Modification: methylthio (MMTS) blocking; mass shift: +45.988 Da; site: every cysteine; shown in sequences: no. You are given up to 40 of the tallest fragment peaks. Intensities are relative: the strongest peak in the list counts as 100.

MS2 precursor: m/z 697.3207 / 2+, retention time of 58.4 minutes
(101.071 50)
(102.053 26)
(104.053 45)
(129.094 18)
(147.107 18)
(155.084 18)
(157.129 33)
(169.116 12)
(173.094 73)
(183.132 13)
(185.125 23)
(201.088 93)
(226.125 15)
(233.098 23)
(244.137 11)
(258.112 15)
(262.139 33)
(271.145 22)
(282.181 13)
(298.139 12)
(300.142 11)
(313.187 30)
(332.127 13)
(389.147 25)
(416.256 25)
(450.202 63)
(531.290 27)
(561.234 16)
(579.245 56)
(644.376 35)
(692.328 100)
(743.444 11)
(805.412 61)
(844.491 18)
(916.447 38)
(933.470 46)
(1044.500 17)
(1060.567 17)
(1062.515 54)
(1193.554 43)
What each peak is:
262.14	y2 +DK
450.20	y4 +GM
579.25	y5 +E
692.33	y6 +L
805.41	y7 +I
933.47	y8 +Q
1062.52	y9 +E
1193.55	y10 +M
201.09	b2 +AE
332.13	b3 +M
561.23	y5-H2O
916.45	y8-NH3
1044.50	y9-H2O
173.09	a2
389.15	int. MEQ
101.07	immonium Q
104.05	immonium M
Likeliest peptide: AEMEQILEGMDK [99%]
Theoretical neutral mass: 1392.6265 Da
Precursor mass error: +0.2 ppm
Intensity explained: 65%
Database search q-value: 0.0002
Precursor neutral mass: 1392.627 Da
Order not shown by the fragments: A1-E2, G9-M10, D11-K12

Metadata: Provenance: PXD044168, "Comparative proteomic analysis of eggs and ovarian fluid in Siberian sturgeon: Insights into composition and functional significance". organism=Acipenser baerii. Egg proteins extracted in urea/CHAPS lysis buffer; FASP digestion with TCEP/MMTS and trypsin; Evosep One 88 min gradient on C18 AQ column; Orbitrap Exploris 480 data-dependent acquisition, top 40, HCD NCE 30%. The proteins underwent trypsin digestion. The measurements were made on Orbitrap Exploris 480.